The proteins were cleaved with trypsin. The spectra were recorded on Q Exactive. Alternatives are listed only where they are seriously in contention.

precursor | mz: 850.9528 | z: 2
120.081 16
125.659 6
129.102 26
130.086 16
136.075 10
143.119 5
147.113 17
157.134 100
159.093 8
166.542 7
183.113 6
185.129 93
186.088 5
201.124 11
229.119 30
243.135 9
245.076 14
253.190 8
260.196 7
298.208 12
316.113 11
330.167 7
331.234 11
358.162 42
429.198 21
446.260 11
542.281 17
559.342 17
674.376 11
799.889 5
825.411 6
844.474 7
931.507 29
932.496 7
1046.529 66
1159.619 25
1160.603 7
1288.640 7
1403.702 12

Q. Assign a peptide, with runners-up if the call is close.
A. AILDEIDSGLDIDALK
Confidence: secure

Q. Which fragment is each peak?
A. y1-H2O 129.102, y1-NH3 130.086, y1 147.113, a2 157.134, b2 185.129, int(LD-CO) 201.124, int(LD) 229.119, int(EI) 243.135, int(DE) 245.076, y2 260.196, b3 298.208, y3 331.234, int(LDE) 358.162, y4 446.260, b5 542.281, y5 559.342, y6 674.376, y8 844.474, y9 931.507, y10 1046.529, y11 1159.619, y13 1403.702

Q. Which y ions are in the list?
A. y1, y2, y3, y4, y5, y6, y8, y9, y10, y11 and y13.

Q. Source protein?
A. Vegetative protein 296 (sufC, P80866), residues 169 to 184.

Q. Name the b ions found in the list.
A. b2, b3 and b5.

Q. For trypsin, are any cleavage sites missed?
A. Zero.